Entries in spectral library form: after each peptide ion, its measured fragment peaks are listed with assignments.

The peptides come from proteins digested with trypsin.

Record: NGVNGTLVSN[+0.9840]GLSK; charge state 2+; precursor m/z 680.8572
99.056	1	?
127.050	7	?
129.102	13	y1-18
144.077	21	a2
147.113	9	y1
157.097	4	internal-GV
172.072	100	b2
212.103	11	?
214.119	2	internal-VN
216.134	4	y2-18
225.133	2	?
226.119	13	?
234.145	19	y2
236.103	2	?
243.146	8	a3
253.130	9	b3-18
254.113	19	b3-17
255.109	6	internal-NGT-18
271.140	70	b3
273.119	4	internal-NGT
327.167	4	?
345.179	2	?
347.229	4	y3
351.130	2	?
355.161	2	?
368.152	2	b4-17
368.193	6	?
373.171	3	internal-SN[+0.9840]GL
380.158	4	?
385.184	4	b4
386.203	4	internal-NGTL
404.251	39	y4
424.184	2	?
425.179	5	b5-17
439.194	1	?
442.199	1	?
450.233	2	?
468.249	4	?
481.205	5	?
485.275	2	?
491.190	2	?
501.267	2	y5-18
508.212	5	?
509.205	4	?
519.277	31	y5
526.228	2	b6-17
588.300	7	y6-18
593.306	2	?
604.271	2	?
606.309	60	y6
621.297	4	?
687.363	4	y7-18
705.262	2	?
705.377	36	y7
818.463	23	y8
919.509	11	y9
958.508	4	?
976.533	22	y10
1055.535	4	?
1072.566	8	y11-18
1073.562	11	y11-18 13C
1074.551	6	?
1090.572	45	y11
1092.568	4	?
Reliability: confident, 99%

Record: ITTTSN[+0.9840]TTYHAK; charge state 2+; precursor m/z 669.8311
86.099	10	imm L/I
129.103	9	y1-18
147.113	12	y1
187.138	7	?
199.177	16	?
209.100	14	?
215.138	16	b2
218.151	18	y2
227.172	14	?
297.190	16	?
299.183	5	?
315.199	100	?
315.223	7	?
355.211	10	y3
356.219	12	?
400.145	5	?
426.220	27	?
426.239	23	?
444.238	18	?
474.217	5	?
518.267	7	y4
524.309	9	?
619.323	7	y5
652.408	7	?
661.355	8	?
661.844	7	?
693.367	5	?
705.280	6	?
720.338	5	b7
720.384	8	?
749.392	7	?
772.349	6	?
798.293	4	?
819.325	4	?
819.399	7	?
835.393	27	y7
836.445	6	?
922.441	36	y8
927.504	24	?
929.489	8	?
947.409	9	?
1000.578	16	?
1023.472	16	y9
1078.460	11	?
1124.478	9	?
1124.535	23	y10
1124.552	10	?
1189.553	11	?
1225.549	5	y11
1226.611	4	?
1234.581	14	?
1338.649	32	precursor
Reliability: fairly confident, 90%

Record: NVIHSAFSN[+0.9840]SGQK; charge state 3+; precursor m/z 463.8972
101.071	5	imm Q
102.055	4	?
102.092	4	?
110.071	49	imm H
120.073	4	?
120.081	100	imm F
127.087	13	?
129.102	52	y1-18
130.086	18	y1-17
136.076	19	?
141.102	14	?
147.113	23	y1
166.061	14	?
167.055	12	?
169.098	16	?
184.170	7	?
185.165	71	?
186.123	43	a2
213.159	20	?
214.119	5	b2
223.062	4	?
223.109	7	?
223.156	4	?
231.098	12	?
251.151	23	?
262.129	20	?
267.116	35	?
273.762	4	?
284.143	5	?
284.185	5	?
301.187	82	?
306.122	5	?
307.143	6	?
332.195	6	y3
340.133	6	?
342.020	4	?
344.180	5	?
359.028	28	?
360.029	53	?
361.026	51	?
369.156	4	?
372.225	15	?
402.203	4	y4-17
419.225	22	y4
430.086	13	?
431.087	20	?
444.202	11	?
485.308	5	?
531.233	5	?
534.253	30	y5
545.284	5	?
563.296	6	?
570.265	8	?
585.369	7	?
614.353	4	?
621.281	24	y6
636.216	4	?
715.396	25	?
720.368	4	?
768.342	4	y7
809.323	6	?
926.418	6	y9
1001.606	4	?
1277.479	4	?
Reliability: confident, 99%